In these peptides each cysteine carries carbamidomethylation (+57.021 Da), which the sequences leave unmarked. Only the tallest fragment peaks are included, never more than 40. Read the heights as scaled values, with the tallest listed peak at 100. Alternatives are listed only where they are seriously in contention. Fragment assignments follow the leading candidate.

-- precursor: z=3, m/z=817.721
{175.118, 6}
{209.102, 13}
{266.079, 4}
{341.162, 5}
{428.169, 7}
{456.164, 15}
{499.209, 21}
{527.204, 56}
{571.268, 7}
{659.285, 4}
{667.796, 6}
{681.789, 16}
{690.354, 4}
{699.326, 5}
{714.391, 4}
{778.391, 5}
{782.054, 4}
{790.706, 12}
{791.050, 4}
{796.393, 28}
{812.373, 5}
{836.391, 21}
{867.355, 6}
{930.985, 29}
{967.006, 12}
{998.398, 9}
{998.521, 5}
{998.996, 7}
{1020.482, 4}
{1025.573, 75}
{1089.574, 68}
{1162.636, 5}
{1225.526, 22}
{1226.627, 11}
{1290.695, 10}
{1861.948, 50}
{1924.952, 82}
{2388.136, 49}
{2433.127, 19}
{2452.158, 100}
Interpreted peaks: 175.12: y1 +R; 778.39: y7; 1089.57: y10 +PTL; 1226.63: y11 +H; 1924.95: y18; 456.16: b4; 527.20: b5 +A; 867.36: b8 +PGW; 998.40: b9 +M; 1225.53: b12 +VGA; 681.79: b13(2+) +H; 714.39: y7-64; 1025.57: y10-64; 1162.64: y11-64; 1290.70: y13-64; 428.17: a4; 499.21: a5; 796.39: prec-64(3+); 341.16: internal PGW; 571.27: internal PGWMV
Suggested sequence: CGTHAPGWMVGAHPTLAQGM(+15.99)VTR, probable, 90%
Elemental formula: C104H163N33O30S3 | Matched intensity: 56% | Bond coverage: 8 of 22 | Order not fixed by the main ion series: C1-H4, P6-W8, V10-A12, P14-L16, A17-T22

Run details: The sample was taken from Nematostella vectensis. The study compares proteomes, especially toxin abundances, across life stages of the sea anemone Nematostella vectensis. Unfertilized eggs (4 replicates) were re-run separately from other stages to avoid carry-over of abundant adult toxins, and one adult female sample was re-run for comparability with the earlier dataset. Digestion enzyme: trypsin. Instrument = Q Exactive. Fragment peaks have been charge-reduced to 1+ wherever their charge could be determined.